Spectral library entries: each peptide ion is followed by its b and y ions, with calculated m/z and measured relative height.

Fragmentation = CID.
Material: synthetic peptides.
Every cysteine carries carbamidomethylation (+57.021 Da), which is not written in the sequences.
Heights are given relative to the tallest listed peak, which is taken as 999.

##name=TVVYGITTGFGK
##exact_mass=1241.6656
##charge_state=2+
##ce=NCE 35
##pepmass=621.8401
[201.123,258] [b2] / [204.134,72] [y2] / [300.192,288] [b3]
[351.203,117] [y3] / [362.205,5] [y7++] / [408.224,160] [y4]
[463.255,182] [b4] / [472.248,18] [y9++] / [509.272,182] [y5]
[520.277,67] [b5] / [521.782,536] [y10++] / [571.316,13] [y11++]
[610.320,345] [y6] / [633.361,71] [b6] / [723.404,153] [y7]
[734.408,87] [b7] / [780.425,760] [y8] / [835.456,49] [b8]
[892.477,67] [b9] / [943.488,833] [y9] / [1039.546,135] [b10]
[1042.557,999] [y10] / [1096.567,18] [b11] / [1141.625,2] [y11]

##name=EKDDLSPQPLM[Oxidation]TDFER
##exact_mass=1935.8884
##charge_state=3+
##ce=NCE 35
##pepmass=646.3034
[187.090,1] [b3++] / [226.119,90] [y3++] / [258.145,9] [b2]
[301.145,3] [b5++] / [304.162,10] [y2] / [334.156,8] [y5++]
[373.172,10] [b3] / [393.187,16] [b7++] / [407.674,28] [y6++]
[451.230,54] [y3] / [457.217,83] [b8++] / [464.216,16] [y7++]
[488.199,26] [b4] / [505.743,24] [b9++] / [512.742,943] [y8++]
[562.285,104] [b10++] / [566.257,96] [y4] / [576.771,27] [y9++]
[601.283,128] [b5] / [625.298,999] [y10++] / [635.803,73] [b11++]
[667.305,187] [y5] / [668.814,431] [y11++] / [686.327,22] [b12++]
[688.315,202] [b6] / [725.356,22] [y12++] / [743.840,18] [b13++]
[785.368,30] [b7] / [814.340,355] [y6] / [817.374,12] [b14++]
[881.896,29] [b15++] / [904.430,35] [y15++] / [913.426,368] [b8]
[927.424,41] [y7] / [1010.479,3] [b9] / [1024.477,516] [y8]
[1123.563,14] [b10] / [1152.535,6] [y9] / [1249.588,3] [y10]
[1270.598,1] [b11] / [1336.620,1] [y11] / [1449.704,1] [y12]
[1486.673,1] [b13]

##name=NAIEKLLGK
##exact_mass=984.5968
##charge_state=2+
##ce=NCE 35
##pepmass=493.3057
[147.113,16] [y1] / [186.087,236] [b2] / [204.134,157] [y2]
[215.655,12] [y4++] / [279.702,2] [y5++] / [299.171,349] [b3]
[317.218,130] [y3] / [335.200,11] [b6++] / [344.224,8] [y6++]
[391.742,9] [b7++] / [420.253,20] [b8++] / [428.214,83] [b4]
[430.302,153] [y4] / [556.309,19] [b5] / [558.397,262] [y5]
[669.393,240] [b6] / [687.440,999] [y6] / [782.477,221] [b7]
[800.524,839] [y7] / [839.499,76] [b8] / [871.561,28] [y8]

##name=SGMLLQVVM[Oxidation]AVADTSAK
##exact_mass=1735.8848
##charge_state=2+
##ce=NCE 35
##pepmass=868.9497
[276.101,43] [b3] / [305.182,95] [y3] / [389.185,132] [b4]
[406.230,190] [y4] / [455.221,14] [y9++] / [502.269,252] [b5]
[521.257,394] [y5] / [554.289,19] [y11++] / [592.294,879] [y6]
[618.319,31] [y12++] / [630.328,135] [b6] / [674.861,86] [y13++]
[691.362,300] [y7] / [729.396,436] [b7] / [731.403,48] [y14++]
[762.399,365] [y8] / [796.923,49] [y15++] / [825.434,12] [y16++]
[828.465,295] [b8] / [909.435,555] [y9] / [975.500,212] [b9]
[1008.503,999] [y10] / [1046.537,265] [b10] / [1107.571,619] [y11]
[1145.606,632] [b11] / [1216.643,308] [b12] / [1235.630,869] [y12]
[1331.670,145] [b13] / [1348.714,210] [y13] / [1432.717,156] [b14]
[1461.798,20] [y14] / [1519.750,22] [b15] / [1590.787,14] [b16]
[1592.839,4] [y15]

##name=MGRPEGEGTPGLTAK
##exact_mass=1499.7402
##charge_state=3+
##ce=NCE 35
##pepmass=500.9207
[147.113,7] [y1] / [160.102,1] [y3++] / [173.089,3] [b3++]
[189.069,4] [b2] / [218.150,12] [y2] / [245.155,2] [y5++]
[286.136,13] [b5++] / [293.682,595] [y6++] / [314.647,13] [b6++]
[319.198,23] [y3] / [344.205,40] [y7++] / [345.170,40] [b3]
[372.716,14] [y8++] / [432.282,22] [y4] / [437.237,19] [y9++]
[442.223,7] [b4] / [465.748,19] [y10++] / [489.303,895] [y5]
[506.729,7] [b10++] / [535.240,5] [b11++] / [571.266,64] [b5]
[578.796,10] [y12++] / [586.356,999] [y6] / [591.782,17] [b12++]
[628.287,47] [b6] / [642.306,17] [b13++] / [656.846,13] [y13++]
[677.825,132] [b14++] / [685.357,420] [y14++] / [687.404,51] [y7]
[744.425,95] [y8] / [757.330,127] [b7] / [814.351,52] [b8]
[873.468,5] [y9] / [915.399,162] [b9] / [930.489,3] [y10]
[1069.473,1] [b11] / [1156.584,1] [y12]

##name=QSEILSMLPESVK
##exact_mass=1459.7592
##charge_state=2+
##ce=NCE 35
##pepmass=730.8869
[216.098,8] [b2] / [246.181,23] [y2] / [333.213,124] [y3]
[336.700,5] [y6++] / [345.140,10] [b3] / [402.220,10] [y7++]
[458.225,133] [b4] / [462.256,63] [y4] / [502.278,39] [y9++]
[559.309,999] [y5] / [571.309,39] [b5] / [623.342,130] [y11++]
[658.341,101] [b6] / [672.393,490] [y6] / [789.381,44] [b7]
[803.433,116] [y7] / [890.465,308] [y8] / [902.465,136] [b8]
[999.518,32] [b9] / [1003.549,260] [y9] / [1116.633,16] [y10]
[1128.561,36] [b10] / [1215.593,40] [b11] / [1245.676,3] [y11]
[1314.661,28] [b12] / [1332.708,3] [y12]